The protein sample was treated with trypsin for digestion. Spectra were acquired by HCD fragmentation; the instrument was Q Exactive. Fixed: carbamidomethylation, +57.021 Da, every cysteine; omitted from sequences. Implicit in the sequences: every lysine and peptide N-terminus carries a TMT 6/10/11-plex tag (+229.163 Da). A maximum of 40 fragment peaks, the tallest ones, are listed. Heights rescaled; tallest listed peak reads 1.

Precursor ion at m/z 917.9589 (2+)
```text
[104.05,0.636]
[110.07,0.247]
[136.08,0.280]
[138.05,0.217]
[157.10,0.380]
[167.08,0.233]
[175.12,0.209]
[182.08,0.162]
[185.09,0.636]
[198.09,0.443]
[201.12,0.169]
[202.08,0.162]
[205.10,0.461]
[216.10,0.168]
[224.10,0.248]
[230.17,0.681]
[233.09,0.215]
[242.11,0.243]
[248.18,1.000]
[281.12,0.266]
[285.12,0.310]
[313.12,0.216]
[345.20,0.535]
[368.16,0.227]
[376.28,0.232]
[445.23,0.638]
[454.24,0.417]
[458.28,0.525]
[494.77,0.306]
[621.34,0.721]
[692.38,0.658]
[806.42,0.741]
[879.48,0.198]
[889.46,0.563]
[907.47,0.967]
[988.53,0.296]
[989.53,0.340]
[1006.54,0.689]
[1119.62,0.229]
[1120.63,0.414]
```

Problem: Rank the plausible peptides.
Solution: DLYANTVLSGGTTMY
Confidence in the match: almost certain, 99%

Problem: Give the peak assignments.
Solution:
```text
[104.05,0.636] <immonium M>
[110.07,0.247] <none>
[136.08,0.280] <immonium Y>
[138.05,0.217] <none>
[157.10,0.380] <none>
[167.08,0.233] <none>
[175.12,0.209] <none>
[182.08,0.162] <y(1)>
[185.09,0.636] <none>
[198.09,0.443] <int(NT-H2O)>
[201.12,0.169] <int(TV)>
[202.08,0.162] <int(SGG)>
[205.10,0.461] <int(TM-CO)>
[216.10,0.168] <int(NT)>
[224.10,0.248] <none>
[230.17,0.681] <whole tag>
[233.09,0.215] <int(TM)>
[242.11,0.243] <none>
[248.18,1.000] <none>
[281.12,0.266] <none>
[285.12,0.310] <none>
[313.12,0.216] <y(2)>
[345.20,0.535] <b(1)>
[368.16,0.227] <none>
[376.28,0.232] <none>
[445.23,0.638] <none>
[454.24,0.417] <none>
[458.28,0.525] <b(2)>
[494.77,0.306] <none>
[621.34,0.721] <b(3)>
[692.38,0.658] <b(4)>
[806.42,0.741] <b(5)>
[879.48,0.198] <a(6)>
[889.46,0.563] <b(6)-H2O>
[907.47,0.967] <b(6)>
[988.53,0.296] <b(7)-H2O>
[989.53,0.340] <b(7)-H2O isotope>
[1006.54,0.689] <b(7)>
[1119.62,0.229] <b(8)>
[1120.63,0.414] <none>
```